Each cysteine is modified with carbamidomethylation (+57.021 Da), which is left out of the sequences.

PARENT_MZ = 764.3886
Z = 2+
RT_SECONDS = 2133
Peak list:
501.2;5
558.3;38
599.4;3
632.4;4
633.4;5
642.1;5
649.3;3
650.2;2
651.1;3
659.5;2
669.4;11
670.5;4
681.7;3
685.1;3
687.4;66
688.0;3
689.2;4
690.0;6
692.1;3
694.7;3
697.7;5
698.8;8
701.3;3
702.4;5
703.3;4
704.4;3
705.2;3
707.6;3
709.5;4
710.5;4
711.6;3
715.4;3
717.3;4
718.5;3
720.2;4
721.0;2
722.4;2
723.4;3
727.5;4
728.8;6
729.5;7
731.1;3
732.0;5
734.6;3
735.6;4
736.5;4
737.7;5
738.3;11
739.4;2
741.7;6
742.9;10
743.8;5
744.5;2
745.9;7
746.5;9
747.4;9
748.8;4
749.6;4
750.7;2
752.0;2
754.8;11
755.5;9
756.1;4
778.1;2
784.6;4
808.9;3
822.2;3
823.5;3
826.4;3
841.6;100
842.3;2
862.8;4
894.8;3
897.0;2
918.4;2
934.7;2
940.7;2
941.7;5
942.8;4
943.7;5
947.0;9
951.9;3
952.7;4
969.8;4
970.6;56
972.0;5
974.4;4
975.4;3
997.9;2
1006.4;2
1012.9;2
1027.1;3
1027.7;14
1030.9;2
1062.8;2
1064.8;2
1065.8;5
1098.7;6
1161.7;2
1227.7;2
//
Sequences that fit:
1) TQAEAWPSVPTDLL - very likely
PTMs: none | Molecular formula: C69H106N16O23 | Calculated monoisotopic mass: 1526.7617 Da | Precursor error: +0.6 ppm | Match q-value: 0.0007 | Protein match: Galectin-3-binding protein (LGALS3BP, Q08380) | Residues: 291-304 | Species: Homo sapiens | Measured neutral mass: 1526.763 Da
Fragment annotation: 558.3: y5 | 744.5: y7 | 841.6: y8 | 1027.7: y9 | 1098.7: y10 | 1227.7: y11 | 687.4: b6 | 970.6: b9 | 823.5: y8-H2O | 669.4: b6-H2O | 755.5: p-H2O²⁺

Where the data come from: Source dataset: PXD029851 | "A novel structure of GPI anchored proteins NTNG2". The sample originates from Homo sapiens. Sample conditions: strain: Expi293F; material: purified protein from PI-PLC-released cell supernatant; genotype: transient expression of HA-NTNG2; extract: HA affinity purification, in-gel chymotrypsin digest. Protease used: chymotrypsin. The instrument used was LTQ Orbitrap Velos. MS2 resolution: low (0.5 m/z tolerance).